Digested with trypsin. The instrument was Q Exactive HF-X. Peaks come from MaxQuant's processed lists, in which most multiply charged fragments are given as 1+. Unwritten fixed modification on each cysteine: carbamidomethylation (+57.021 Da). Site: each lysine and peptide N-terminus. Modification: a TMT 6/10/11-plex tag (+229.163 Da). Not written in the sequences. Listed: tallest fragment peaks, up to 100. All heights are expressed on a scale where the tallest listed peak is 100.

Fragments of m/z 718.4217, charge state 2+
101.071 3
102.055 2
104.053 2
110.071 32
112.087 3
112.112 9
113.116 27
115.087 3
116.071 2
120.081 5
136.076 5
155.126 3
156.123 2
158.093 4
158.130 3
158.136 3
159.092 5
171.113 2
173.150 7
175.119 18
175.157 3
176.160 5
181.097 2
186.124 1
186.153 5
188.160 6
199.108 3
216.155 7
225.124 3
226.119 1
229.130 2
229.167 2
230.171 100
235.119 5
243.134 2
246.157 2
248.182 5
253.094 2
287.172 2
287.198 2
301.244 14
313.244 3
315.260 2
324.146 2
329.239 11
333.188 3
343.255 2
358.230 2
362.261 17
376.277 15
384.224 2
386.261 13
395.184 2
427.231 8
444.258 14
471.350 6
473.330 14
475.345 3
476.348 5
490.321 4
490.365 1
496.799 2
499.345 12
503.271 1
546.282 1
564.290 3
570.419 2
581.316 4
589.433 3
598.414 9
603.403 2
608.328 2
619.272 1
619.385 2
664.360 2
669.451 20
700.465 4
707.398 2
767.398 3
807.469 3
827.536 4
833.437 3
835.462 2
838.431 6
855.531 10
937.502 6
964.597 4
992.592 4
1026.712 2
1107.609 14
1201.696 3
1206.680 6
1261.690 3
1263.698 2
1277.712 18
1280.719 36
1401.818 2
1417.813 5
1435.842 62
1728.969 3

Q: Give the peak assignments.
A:
  175.119 y1 +R
  246.157 y2 +A
  444.258 y4 +PT
  581.316 y5 +H
  767.398 y6 +W
  838.431 y7 +A
  937.502 y8 +V
  1107.609 y10 +GI
  329.239 b1 +V
  386.261 b2 +G
  499.345 b3 +I
  598.414 b4 +V
  669.451 b5 +A
  855.531 b6 +W
  992.592 b7 +H
  496.799 b7^2
  158.093 y1-NH3
  229.130 y2-NH3
  427.231 y4-NH3
  564.290 y5-NH3
  301.244 a1
  471.350 a3
  570.419 a4
  827.536 a6
  964.597 a7
  1435.842 prec
  395.184 internal AWH
  110.071 imm(H)
  112.087 imm(R-NH3)
  159.092 imm(W)
  230.171 cleaved tag

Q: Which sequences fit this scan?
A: {"VGIVAWHPTAR": 0.99}

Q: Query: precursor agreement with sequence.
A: theoretical_mz=718.4222; error=-0.7 ppm.

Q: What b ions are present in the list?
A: b1, b2, b3, b4, b5, b6 and b7.

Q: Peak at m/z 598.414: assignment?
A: The peak at m/z 598.414 is b4: the first 4 residues (VGIV), charge 1+.

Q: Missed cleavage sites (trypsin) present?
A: No site was missed.